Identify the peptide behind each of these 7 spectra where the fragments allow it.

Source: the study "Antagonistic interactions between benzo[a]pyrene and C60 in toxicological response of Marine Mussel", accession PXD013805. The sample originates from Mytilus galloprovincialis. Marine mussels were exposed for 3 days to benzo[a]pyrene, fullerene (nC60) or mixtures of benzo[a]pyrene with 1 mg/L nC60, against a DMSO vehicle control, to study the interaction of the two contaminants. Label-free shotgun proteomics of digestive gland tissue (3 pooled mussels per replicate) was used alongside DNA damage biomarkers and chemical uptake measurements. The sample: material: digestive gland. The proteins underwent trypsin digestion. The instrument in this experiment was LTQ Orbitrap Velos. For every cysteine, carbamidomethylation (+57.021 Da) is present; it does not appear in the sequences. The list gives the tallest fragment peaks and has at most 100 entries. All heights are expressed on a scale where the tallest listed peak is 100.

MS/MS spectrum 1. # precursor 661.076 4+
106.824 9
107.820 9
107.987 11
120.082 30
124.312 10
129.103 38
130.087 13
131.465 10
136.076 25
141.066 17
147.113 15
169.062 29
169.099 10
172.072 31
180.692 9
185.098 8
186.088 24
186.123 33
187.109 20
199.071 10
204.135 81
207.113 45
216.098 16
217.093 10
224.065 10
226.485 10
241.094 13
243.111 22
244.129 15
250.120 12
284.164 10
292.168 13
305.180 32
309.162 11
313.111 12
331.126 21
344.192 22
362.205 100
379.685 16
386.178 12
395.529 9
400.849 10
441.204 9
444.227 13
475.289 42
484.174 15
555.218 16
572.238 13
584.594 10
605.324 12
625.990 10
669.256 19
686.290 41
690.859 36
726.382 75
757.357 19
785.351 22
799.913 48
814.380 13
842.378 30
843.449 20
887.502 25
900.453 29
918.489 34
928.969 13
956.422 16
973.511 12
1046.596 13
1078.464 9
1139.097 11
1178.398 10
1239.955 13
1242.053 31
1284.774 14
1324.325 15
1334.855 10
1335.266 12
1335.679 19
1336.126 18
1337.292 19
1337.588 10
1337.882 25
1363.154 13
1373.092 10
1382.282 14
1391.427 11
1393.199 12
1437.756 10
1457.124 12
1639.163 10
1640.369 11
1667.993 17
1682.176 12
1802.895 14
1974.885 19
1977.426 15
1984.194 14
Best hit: ANDN(deam)RNVGNSFAGNYKDTNIIGTGK [0.70]; alternatively ANDNRN(deam)VGNSFAGNYKDTNIIGTGK [0.20]
Peak assignments (top candidate): {"y(4)": 362.205, "y(2)": 204.135, "y(14)++": 726.382, "y(15)++": 799.913, "y(5)": 475.289, "b(6)": 686.290, "y(1)-H2O": 129.103, "y(13)++": 690.859, "y(9)": 918.489, "y(2)-H2O": 186.123, "y(3)": 305.180, "internal GN": 172.072, "b(8)": 842.378, "imm F": 120.082, "b(2)-NH3": 169.062, "y(17)++": 900.453, "imm Y": 136.076, "b(2)": 186.088, "y(4)-H2O": 344.192, "internal AGN": 243.111, "b(7)": 785.351, "internal DTN": 331.126, "y(2)-NH3": 187.109, "b(6)-NH3": 669.256, "a(7)": 757.357, "b(9)": 956.422, "internal TN": 216.098, "b(5)-NH3": 555.218, "y(1)": 147.113, "internal KD": 244.129, "internal YK": 292.168, "y(10)": 1046.596, "a(8)": 814.380, "y(1)-NH3": 130.087, "b(5)": 572.238, "y(18)++": 928.969, "internal N(deam)RN": 386.178, "y(11)++": 605.324}

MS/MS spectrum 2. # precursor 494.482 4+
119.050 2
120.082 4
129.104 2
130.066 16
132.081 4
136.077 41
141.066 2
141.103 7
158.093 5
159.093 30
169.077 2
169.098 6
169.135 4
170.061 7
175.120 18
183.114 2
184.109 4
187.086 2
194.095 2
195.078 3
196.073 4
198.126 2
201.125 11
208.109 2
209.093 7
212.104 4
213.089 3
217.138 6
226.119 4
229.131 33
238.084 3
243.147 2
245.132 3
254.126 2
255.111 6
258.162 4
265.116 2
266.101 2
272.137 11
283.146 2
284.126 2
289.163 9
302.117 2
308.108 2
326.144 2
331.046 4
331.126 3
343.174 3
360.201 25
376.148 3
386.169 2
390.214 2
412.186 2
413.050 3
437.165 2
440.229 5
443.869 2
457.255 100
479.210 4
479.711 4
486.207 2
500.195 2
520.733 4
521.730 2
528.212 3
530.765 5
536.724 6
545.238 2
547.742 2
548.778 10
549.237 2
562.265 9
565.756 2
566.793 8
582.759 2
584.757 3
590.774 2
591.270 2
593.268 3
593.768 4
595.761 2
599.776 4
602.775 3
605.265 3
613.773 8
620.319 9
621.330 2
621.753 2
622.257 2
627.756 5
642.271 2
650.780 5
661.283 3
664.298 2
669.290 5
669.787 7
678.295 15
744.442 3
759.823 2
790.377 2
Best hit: NKFDGLDLDWEYPANR with a sodium ion in place of a proton (+21.982 Da) (unlocalised) [0.90]
Peak assignments: {"y(4)": 457.255, "imm Y": 136.077, "y(4)++": 229.131, "imm W": 159.093, "y(3)": 360.201, "y(1)": 175.120, "b(11)++": 678.295, "y(2)-NH3": 272.137, "y(2)": 289.163, "y(5)": 620.319, "b(5)": 562.265, "b(11)-NH3++": 669.787, "internal PA-CO": 141.103, "internal PA": 169.098, "y(8)++": 536.724, "y(1)-NH3": 158.093, "y(10)++": 650.780, "y(4)-NH3": 440.229, "b(11)-H2O++": 669.290, "y(7)++ iso1": 479.711, "y(7)++": 479.210, "imm F": 120.082, "b(2)-NH3": 226.119, "y(9)++ iso1": 593.768, "y(3)-NH3": 343.174, "y(9)-NH3++": 584.757, "y(8)-NH3++": 528.212, "b(10)++": 602.775, "y(9)++": 593.268, "b(7)": 790.377, "b(2)": 243.147, "y(10)-NH3++": 642.271, "b(5)-NH3": 545.238, "b(12)++": 759.823, "internal DW": 302.117, "y(6)++": 386.169, "b(3)": 390.214}

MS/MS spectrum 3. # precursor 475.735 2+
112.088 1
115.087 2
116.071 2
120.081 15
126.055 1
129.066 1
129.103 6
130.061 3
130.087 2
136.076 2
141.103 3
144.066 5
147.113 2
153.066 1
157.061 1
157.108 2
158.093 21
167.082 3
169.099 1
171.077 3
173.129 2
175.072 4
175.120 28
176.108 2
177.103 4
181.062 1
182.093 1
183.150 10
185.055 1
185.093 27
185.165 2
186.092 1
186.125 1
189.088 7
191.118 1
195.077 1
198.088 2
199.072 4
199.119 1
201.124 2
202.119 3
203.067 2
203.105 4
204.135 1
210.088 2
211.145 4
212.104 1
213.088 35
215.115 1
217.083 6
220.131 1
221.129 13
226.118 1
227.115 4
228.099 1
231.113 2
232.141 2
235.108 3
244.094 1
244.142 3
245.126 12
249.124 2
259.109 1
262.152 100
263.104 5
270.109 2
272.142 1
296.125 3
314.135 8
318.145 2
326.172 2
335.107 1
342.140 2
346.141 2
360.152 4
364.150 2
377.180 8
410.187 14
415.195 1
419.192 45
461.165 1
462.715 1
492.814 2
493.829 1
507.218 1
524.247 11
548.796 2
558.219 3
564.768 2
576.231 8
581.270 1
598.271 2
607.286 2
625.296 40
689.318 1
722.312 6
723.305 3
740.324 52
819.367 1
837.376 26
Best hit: LPDTFDSR [0.99]
Peak assignments: {"y(2)": 262.152, "y(6)": 740.324, "y(7)++": 419.192, "y(5)": 625.296, "internal PD": 213.088, "y(1)": 175.120, "internal PD-CO": 185.093, "y(7)": 837.376, "y(1)-NH3": 158.093, "imm F": 120.081, "y(7)-H2O++": 410.187, "internal TF-CO": 221.129, "y(2)-NH3": 245.126, "y(4)": 524.247, "a(2)": 183.150, "internal PDT": 314.135, "internal PDTFD": 576.231, "y(3)": 377.180, "internal DT-CO": 189.088, "internal DT": 217.083, "y(6)-H2O": 722.312, "internal FD": 263.104, "b(2)": 211.145, "internal DS-CO": 175.072, "y(3)-NH3": 360.152, "internal DT-H2O": 199.072, "y(2)-H2O": 244.142, "internal FD-CO": 235.108, "internal PDT-H2O": 296.125, "internal DTF-H2O": 346.141, "internal DS": 203.067, "internal TF-H2O": 231.113, "internal TF": 249.124, "b(3)": 326.172, "internal DTF": 364.150, "y(1)-H2O": 157.108, "y(5)-H2O": 607.286, "y(4)-NH3": 507.218, "y(7)-H2O": 819.367, "b(6)": 689.318, "imm R-NH3": 112.088, "internal DS-H2O": 185.055}

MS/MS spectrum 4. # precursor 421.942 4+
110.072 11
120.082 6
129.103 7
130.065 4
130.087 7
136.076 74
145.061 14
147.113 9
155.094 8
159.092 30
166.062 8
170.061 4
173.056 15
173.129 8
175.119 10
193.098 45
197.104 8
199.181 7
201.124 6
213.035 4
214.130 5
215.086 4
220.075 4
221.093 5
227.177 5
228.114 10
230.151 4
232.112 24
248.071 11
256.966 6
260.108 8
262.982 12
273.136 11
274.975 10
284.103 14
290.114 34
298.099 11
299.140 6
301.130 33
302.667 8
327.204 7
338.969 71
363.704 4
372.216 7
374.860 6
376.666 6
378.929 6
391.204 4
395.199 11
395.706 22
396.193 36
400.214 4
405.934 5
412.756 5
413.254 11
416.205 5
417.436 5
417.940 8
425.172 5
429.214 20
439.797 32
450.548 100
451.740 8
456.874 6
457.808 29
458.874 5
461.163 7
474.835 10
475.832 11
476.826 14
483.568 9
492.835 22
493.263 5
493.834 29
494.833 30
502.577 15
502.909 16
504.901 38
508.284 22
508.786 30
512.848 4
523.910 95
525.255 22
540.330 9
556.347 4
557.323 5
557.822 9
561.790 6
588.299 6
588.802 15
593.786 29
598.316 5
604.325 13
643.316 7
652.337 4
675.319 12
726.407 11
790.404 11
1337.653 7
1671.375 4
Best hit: N(deam)GYYHCVWGRPM(ox)K [0.90]; alternatively N(deam)GYYHCVWGRP(ox)MK [0.05]
Peak assignments (top candidate): {"y(10)+++": 450.548, "y(12)+++": 523.910, "imm Y": 136.076, "y(11)+++": 504.901, "y(9)+++": 396.193, "imm W": 159.092, "y(9)++": 593.786, "y(6)++": 395.706, "y(8)++": 525.255, "b(2)": 173.056, "a(2)": 145.061, "y(5)": 604.325, "y(10)++": 675.319, "imm H": 110.072, "y(6)-CH4SO": 726.407, "y(6)": 790.404, "y(1)": 147.113, "y(5)-CH4SO": 540.330, "y(5)++": 302.667, "y(1)-H2O": 129.103, "y(3)-CH4SO": 327.204, "y(1)-NH3": 130.087, "internal YHC": 461.163, "y(10)-CH4SO++": 643.316, "y(9)-CH4SO++": 561.790, "y(11)++++": 378.929, "precursor-H2O++++": 417.436, "y(3)": 391.204, "y(6)-CH4SO++": 363.704, "y(2)-CH4SO": 230.151}

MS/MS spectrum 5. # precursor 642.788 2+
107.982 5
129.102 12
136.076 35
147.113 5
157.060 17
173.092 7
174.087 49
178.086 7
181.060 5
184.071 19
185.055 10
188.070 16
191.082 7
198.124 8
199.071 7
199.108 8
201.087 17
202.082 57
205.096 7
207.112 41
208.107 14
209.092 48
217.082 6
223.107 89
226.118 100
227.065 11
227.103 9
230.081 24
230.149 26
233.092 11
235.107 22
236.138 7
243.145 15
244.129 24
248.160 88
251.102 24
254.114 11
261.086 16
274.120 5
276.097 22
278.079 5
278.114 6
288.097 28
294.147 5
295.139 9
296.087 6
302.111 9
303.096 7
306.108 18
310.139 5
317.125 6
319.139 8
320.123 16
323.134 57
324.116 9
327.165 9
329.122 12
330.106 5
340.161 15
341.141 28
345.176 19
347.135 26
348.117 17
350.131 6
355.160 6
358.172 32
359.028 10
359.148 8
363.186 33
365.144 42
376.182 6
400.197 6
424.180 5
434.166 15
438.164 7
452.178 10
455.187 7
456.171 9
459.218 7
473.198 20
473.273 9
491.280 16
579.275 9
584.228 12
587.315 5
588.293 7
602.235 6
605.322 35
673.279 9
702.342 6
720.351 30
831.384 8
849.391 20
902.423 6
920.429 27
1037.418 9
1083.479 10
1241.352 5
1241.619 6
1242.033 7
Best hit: NSYAEN(deam)NKDTK [0.98]
Peak assignments: {"y(2)": 248.160, "b(2)": 202.082, "a(2)": 174.087, "b(3)": 365.144, "imm Y": 136.076, "y(5)": 605.322, "y(3)": 363.186, "internal N(deam)NK": 358.172, "y(6)": 720.351, "y(8)": 920.429, "y(2)-H2O": 230.149, "b(3)-H2O": 347.135, "internal N(deam)NKD": 473.198, "y(7)": 849.391, "y(3)-H2O": 345.176, "b(2)-H2O": 184.071, "b(3)-NH3": 348.117, "y(4)": 491.280, "y(1)-H2O": 129.102, "b(2)-NH3": 185.055, "y(9)": 1083.479, "b(9)": 1037.418, "y(4)-H2O": 473.273, "y(7)-H2O": 831.384, "y(5)-NH3": 588.293, "internal NKDT": 459.218, "y(8)-H2O": 902.423, "y(6)-H2O": 702.342, "y(5)-H2O": 587.315, "y(1)": 147.113}

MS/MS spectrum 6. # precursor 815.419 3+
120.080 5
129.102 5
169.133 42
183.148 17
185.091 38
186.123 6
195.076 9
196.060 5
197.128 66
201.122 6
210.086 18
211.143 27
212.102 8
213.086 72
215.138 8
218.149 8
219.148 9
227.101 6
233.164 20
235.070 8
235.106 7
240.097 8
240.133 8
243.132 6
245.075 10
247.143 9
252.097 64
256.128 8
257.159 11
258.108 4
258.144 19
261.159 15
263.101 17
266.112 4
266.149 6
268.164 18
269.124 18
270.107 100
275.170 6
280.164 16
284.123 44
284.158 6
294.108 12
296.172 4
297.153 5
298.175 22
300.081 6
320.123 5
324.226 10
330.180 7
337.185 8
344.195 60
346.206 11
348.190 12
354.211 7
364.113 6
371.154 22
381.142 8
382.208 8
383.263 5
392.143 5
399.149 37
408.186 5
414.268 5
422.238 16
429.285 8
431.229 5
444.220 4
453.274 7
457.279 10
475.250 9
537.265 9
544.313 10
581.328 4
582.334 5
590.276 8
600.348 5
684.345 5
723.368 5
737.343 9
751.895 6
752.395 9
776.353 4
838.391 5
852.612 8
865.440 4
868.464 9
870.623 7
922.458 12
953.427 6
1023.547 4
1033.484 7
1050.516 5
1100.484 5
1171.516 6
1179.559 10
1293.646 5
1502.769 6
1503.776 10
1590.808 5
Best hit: DPGEPVFLSPLIEQGKFDEAQK [0.99]
Peak assignments: {"b(3)": 270.107, "b(2)": 213.086, "b(3)-H2O": 252.097, "internal PVF": 344.195, "internal PGE": 284.123, "a(2)": 185.091, "b(4)": 399.149, "internal LSP": 298.175, "a(4)": 371.154, "y(2)-NH3": 258.144, "internal LSP-H2O": 280.164, "internal FLS": 348.190, "y(8)": 922.458, "y(3)": 346.206, "y(2)-H2O": 257.159, "internal PVFLS": 544.313, "y(10)": 1179.559, "internal PVFL": 457.279, "internal PLI": 324.226, "y(13) iso1": 1503.776, "y(4)": 475.250, "y(6)": 737.343, "b(2)-H2O": 195.076, "y(13)++ iso1": 752.395, "y(5)": 590.276, "b(4)-H2O": 381.142, "y(9)-NH3": 1033.484, "internal FLS-H2O": 330.180, "y(13)": 1502.769, "y(13)++": 751.895, "y(2)": 275.170, "internal FDE": 392.143, "y(1)-H2O": 129.102, "imm F": 120.080, "y(9)": 1050.516, "internal PGE-H2O": 266.112, "y(18)++": 1023.547, "y(7)": 865.440, "internal PLIEQ": 581.328}

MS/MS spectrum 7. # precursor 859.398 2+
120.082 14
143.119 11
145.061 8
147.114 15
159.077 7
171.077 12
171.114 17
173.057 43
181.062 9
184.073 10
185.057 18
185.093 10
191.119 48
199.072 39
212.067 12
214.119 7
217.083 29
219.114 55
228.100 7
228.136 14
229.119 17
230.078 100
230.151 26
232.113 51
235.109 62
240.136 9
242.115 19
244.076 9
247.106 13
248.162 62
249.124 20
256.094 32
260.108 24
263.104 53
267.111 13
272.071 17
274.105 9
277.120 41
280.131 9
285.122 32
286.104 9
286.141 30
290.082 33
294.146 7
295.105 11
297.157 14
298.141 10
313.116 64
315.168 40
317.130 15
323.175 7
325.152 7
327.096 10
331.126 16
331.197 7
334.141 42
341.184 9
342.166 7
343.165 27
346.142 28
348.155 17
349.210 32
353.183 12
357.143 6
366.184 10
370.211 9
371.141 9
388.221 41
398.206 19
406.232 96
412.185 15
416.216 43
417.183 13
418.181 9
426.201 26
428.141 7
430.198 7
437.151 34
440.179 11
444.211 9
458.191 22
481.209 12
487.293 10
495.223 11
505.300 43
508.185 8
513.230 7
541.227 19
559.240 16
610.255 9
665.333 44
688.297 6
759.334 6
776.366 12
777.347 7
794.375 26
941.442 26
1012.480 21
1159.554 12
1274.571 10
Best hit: TN(deam)GGLDFAFECVGTTK [0.98]
Peak assignments: {"internal N(deam)GG": 230.078, "y(4)": 406.232, "b(4)-H2O": 313.116, "y(2)": 248.162, "y(6)": 665.333, "a(5)": 416.216, "y(5)": 505.300, "internal DFA": 334.141, "y(4)-H2O": 388.221, "b(2)-H2O": 199.072, "internal FEC": 437.151, "y(3)": 349.210, "b(3)-H2O": 256.094, "internal GLD": 286.141, "b(2)": 217.083, "internal N(deam)GGL": 343.165, "y(7)": 794.375, "y(8)": 941.442, "y(2)-H2O": 230.151, "b(5)-H2O": 426.201, "y(9)": 1012.480, "b(6)-H2O": 541.227, "internal AFE": 348.155, "b(6)": 559.240, "b(4)": 331.126, "y(1)": 147.114, "internal CVG": 317.130, "imm F": 120.082, "internal GGL": 228.136, "y(7)-H2O": 776.366, "y(10)": 1159.554, "internal DFAF": 481.209, "internal FAFE": 495.223, "internal FAF": 366.184, "y(11)": 1274.571, "y(5)-H2O": 487.293, "b(3)": 274.105, "b(5)": 444.211, "internal CVGT": 418.181, "internal AFEC": 508.185, "y(3)-H2O": 331.197, "b(8)": 777.347, "b(8)-H2O": 759.334, "b(7)-H2O": 688.297}